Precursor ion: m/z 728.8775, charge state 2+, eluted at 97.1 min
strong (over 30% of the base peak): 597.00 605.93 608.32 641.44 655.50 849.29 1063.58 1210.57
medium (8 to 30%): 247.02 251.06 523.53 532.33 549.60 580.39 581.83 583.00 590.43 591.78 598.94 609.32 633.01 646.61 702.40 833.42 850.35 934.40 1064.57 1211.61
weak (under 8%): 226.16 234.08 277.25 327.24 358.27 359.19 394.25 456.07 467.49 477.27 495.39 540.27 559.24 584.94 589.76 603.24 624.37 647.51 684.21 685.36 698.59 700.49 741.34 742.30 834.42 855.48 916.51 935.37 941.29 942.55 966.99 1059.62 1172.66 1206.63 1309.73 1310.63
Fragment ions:
* 247.02 = y2 +VE
* 394.25 = y3 +F
* 624.37 = y5 +TE
* 849.29 = y7 +PQ
* 1206.63 = y10 +PFL
* 251.06 = b2 +LH
* 495.39 = b4 +PF
* 608.32 = b5 +L
* 833.42 = b7 +PQ
* 934.40 = b8 +T
* 1063.58 = b9 +E
* 532.33 = b9++
* 1210.57 = b10 +F
* 605.93 = b10++
* 1309.73 = b11 +V
* 655.50 = b11++
* 477.27 = b4-H2O
* 590.43 = b5-H2O
* 916.51 = b8-H2O
* 580.39 = a5
* 609.32 = b5 isotope
* 834.42 = b7 isotope
* 850.35 = y7 isotope
* 935.37 = b8 isotope
* 1064.57 = b9 isotope
* 1211.61 = b10 isotope
* 1310.63 = b11 isotope
Candidate: LHPFLPQTEFVE
P(correct): 99%
Theoretical neutral mass: 1455.7398 Da; Share of listed intensity explained: 64%; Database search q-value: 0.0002; Protein: Uncharacterized oxidoreductase C26F1.07 (SPAC26F1.07, Q10494); Protein's organism: Schizosaccharomyces pombe; Order not fixed by the main ion series: L1-H2, P3-F4, P6-Q7

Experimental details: This sample is of Schizosaccharomyces pombe OY26 origin. The sample: strain: oy26; material: whole cell lysate; extract: in-gel digest with GluC. The protein sample was treated with Glu-C for digestion. Acquisition: CID on LTQ Orbitrap Elite. Expect fragment mass errors of up to 0.5 m/z.